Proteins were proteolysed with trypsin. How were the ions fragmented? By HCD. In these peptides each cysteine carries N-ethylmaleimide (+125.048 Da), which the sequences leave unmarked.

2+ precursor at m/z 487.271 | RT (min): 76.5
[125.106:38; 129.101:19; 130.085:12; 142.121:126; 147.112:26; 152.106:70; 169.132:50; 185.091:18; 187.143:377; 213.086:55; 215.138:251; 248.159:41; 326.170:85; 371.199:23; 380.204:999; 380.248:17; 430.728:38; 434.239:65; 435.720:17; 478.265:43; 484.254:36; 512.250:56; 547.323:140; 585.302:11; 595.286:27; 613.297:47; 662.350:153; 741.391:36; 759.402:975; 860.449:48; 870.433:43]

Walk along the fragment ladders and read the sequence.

With a charge of 2+, the precursor at m/z 487.271 amounts to 972.527 Da as a neutral molecule.

y series, read from the C-terminus, starting from water plus a proton (19.018):
y1 147.112: +128.094 = K
y2 248.159: +101.047 = T
y3 434.239: +186.080 = W
y4 547.323: +113.084 = L/I
y5 662.350: +115.027 = D
y6 759.402: +97.052 = P
y7 860.449: +101.047 = T
Last y ion to MH+: 113.09 = L/I

Matched to LTPDLWTK, 972.528 Da calc. The steps do not tell L from I, so the letters chosen there are not shown by the ladders.

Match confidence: 99%
Annotated peaks: 129.101: y1-18; 130.085: y1-17; 147.112: y1; 185.091: internal PD-28; 187.143: a2; 213.086: internal PD; 215.138: b2; 248.159: y2; 326.170: internal PDL; 371.199: y6-18^2; 380.204: y6^2; 430.728: y7^2; 434.239: y3; 478.265: precursor-18^2; 512.250: internal PDLW; 547.323: y4; 613.297: internal PDLWT; 662.350: y5; 741.391: y6-18; 759.402: y6; 860.449: y7